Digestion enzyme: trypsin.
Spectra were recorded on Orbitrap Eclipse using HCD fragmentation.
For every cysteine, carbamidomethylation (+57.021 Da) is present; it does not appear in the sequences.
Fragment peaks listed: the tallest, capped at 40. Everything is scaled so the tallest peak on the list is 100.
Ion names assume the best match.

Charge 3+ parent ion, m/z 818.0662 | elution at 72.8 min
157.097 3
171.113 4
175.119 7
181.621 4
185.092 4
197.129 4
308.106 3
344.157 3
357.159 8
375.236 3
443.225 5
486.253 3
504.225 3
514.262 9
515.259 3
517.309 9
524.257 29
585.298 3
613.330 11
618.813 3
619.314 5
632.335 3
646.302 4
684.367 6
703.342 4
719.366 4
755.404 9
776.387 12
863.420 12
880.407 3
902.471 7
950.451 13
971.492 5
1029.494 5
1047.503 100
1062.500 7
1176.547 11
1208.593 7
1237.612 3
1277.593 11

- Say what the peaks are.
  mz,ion
175.119,y1
375.236,y3
517.309,y5
632.335,y6
719.366,y7
776.387,y8
863.420,y9
950.451,y10
1047.503,y11
524.257,y11^2
1176.547,y12
1277.593,y13
171.113,b2
443.225,b5
514.262,b6
613.330,b7
684.367,b8
755.404,b9
902.471,b10
1062.500,b11
1029.494,y11-H2O
157.097,internal PS-CO
185.092,internal PS
308.106,internal FC
344.157,internal ASGQ

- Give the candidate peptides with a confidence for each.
    VASGQAVAAFCLTEPSSGSDAASIR (almost certain, 99%)

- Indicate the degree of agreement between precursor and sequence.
  Theoretical m/z = 818.0639, thus error = +2.8 ppm.

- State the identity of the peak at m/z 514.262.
  m/z: 514.262 | Ion: b6 | Description: the first 6 residues (VASGQA), charge 1+

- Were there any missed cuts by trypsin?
  None.

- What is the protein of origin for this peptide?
  Very long-chain specific acyl-CoA dehydrogenase, mitochondrial (Acadvl, G3GYA2), residues 202 to 226.